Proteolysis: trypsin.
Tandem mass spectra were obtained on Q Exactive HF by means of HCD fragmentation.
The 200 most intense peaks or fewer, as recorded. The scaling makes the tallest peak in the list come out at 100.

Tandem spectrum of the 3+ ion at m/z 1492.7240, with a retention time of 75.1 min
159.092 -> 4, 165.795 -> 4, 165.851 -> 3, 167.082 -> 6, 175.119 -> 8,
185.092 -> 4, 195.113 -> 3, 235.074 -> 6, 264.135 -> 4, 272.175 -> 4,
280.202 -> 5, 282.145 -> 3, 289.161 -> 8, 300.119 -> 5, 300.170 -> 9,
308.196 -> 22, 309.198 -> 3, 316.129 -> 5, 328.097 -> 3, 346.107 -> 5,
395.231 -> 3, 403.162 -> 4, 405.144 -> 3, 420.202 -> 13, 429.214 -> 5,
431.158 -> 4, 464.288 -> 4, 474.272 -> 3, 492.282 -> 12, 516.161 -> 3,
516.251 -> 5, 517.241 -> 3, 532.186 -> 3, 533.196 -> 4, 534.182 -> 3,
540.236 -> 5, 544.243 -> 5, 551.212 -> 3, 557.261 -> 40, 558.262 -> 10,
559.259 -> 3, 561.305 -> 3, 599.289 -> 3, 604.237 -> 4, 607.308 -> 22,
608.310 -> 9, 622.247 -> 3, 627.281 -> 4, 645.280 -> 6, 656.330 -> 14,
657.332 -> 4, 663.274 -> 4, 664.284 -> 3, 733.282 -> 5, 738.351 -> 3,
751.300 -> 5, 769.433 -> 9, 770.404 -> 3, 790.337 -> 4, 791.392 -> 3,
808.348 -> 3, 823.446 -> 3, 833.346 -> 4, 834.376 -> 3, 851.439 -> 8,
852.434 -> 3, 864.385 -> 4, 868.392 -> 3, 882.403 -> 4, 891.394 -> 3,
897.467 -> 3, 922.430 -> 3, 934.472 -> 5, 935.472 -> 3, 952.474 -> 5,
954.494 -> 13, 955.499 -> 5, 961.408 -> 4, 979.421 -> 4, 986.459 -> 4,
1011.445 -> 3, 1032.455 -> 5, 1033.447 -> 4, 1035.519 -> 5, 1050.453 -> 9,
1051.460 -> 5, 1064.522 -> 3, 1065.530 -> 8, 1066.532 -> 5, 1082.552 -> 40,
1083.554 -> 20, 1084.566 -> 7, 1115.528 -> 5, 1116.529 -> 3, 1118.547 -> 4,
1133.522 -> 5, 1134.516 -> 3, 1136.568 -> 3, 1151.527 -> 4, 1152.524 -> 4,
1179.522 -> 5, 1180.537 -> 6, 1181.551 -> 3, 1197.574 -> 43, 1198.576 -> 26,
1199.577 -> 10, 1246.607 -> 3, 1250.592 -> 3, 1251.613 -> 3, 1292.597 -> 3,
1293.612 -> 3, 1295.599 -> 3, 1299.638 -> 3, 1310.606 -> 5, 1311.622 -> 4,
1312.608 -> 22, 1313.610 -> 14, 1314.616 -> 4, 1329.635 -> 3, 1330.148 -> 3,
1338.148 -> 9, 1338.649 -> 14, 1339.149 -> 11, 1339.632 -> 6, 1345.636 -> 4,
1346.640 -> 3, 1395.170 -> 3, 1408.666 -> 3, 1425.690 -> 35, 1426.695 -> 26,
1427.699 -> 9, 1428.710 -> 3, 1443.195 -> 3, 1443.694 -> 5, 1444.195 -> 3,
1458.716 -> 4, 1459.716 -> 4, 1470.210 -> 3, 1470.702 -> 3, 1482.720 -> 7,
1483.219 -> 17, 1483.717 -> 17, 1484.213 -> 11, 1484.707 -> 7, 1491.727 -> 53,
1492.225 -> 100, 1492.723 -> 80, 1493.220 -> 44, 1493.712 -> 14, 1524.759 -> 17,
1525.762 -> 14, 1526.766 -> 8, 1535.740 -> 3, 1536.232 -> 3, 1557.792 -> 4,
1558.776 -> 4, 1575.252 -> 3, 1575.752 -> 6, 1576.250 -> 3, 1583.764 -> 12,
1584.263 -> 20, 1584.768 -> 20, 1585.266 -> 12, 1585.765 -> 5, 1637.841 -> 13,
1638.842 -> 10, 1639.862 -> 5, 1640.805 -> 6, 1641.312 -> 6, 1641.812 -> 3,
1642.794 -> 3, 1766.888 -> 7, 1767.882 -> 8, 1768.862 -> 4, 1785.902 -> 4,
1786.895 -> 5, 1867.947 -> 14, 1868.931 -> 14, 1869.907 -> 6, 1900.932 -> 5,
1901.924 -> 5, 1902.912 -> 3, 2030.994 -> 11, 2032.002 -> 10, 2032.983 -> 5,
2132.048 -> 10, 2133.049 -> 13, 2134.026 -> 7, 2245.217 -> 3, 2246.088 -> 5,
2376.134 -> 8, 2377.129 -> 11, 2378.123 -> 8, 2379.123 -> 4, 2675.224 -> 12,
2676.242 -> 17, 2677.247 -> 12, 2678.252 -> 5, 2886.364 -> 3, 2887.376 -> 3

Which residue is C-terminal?
It is arginine (R).

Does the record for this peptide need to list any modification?
Yes, specifically oxidation on M5.

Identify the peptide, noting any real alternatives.
LWESM(ox)STQAFLPSPPLPSDMLTYTELVLDDQGQLVHMNR - near certain

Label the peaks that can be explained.
159.09: immonium W
167.08: PS-H2O internal
175.12: y1+
185.09: PS internal
195.11: PP internal
235.07: SM(ox) internal
264.14: PSP-H2O internal
272.18: a2+
282.15: PSP internal
289.16: y2+
300.12: PSD internal
300.17: b2+
308.20: PPL internal
309.20: PPL internal isotope
316.13: WE internal
395.23: LPSP internal
403.16: WES internal
420.20: y3+
429.21: b3+
431.16: PSDM internal
492.28: PSPPL internal
516.25: b4+
540.24: y4-NH3+
544.24: PSDML internal
557.26: y4+
558.26: y4+ isotope
599.29: y10++
607.31: PPLPSD internal
608.31: PPLPSD internal isotope
656.33: y5+
657.33: y5+ isotope
663.27: b5+
833.35: b7-H2O+
897.47: y7+
934.47: y16++
954.49: y8+
955.50: y8+ isotope
961.41: b8-H2O+
979.42: b8+
986.46: b9-CH4SO+
1032.46: b9-H2O+
1050.45: b9+
1051.46: b9+ isotope
1065.53: y9-NH3+
1066.53: y9-NH3+ isotope
1082.55: y9+
1083.55: y9+ isotope
1084.57: y9+ 2nd isotope
1133.52: b10-CH4SO+
1134.52: b10-CH4SO+ isotope
1179.52: b10-H2O+
1197.57: y10+
1198.58: y10+ isotope
1199.58: y10+ 2nd isotope
1246.61: b11-CH4SO+
1292.60: b11-H2O+
1310.61: b11+
1312.61: y11+
1313.61: y11+ isotope
1314.62: y11+ 2nd isotope
1329.64: y23-NH3++
1338.15: y23++
1338.65: y23++ isotope
1339.15: y23++ 2nd isotope
1408.67: y12-NH3+
1425.69: y12+
1426.70: y12+ isotope
1427.70: y12+ 2nd isotope
1428.71: y12+ 3rd isotope
1443.20: y25++
1443.69: y25++ isotope
1444.20: y25++ 2nd isotope
1482.72: y26-H2O++
1483.22: y26-NH3++
1483.72: y26-NH3++ isotope
1484.21: y26-NH3++ 2nd isotope
1484.71: y26-NH3++ 3rd isotope
1492.72: precursor+++
1524.76: y13+
1525.76: y13+ isotope
1526.77: y13+ 2nd isotope
1575.25: y28-NH3++
1575.75: y28-NH3++ isotope
1576.25: y28-NH3++ 2nd isotope
1583.76: y28++
1584.26: y28++ isotope
1584.77: y28++ 2nd isotope
1585.27: y28++ 3rd isotope
1637.84: y14+
1638.84: y14+ isotope
1766.89: y15+
1767.88: y15+ isotope
1867.95: y16+
2030.99: y17+
2032.00: y17+ isotope
2132.05: y18+
2133.05: y18+ isotope

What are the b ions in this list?
b2, b3, b4, b5, b8, b9 and b11.

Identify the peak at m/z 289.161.
At m/z 289.161 the ion is y2+, which denotes the last 2 residues (NR), charge 1+.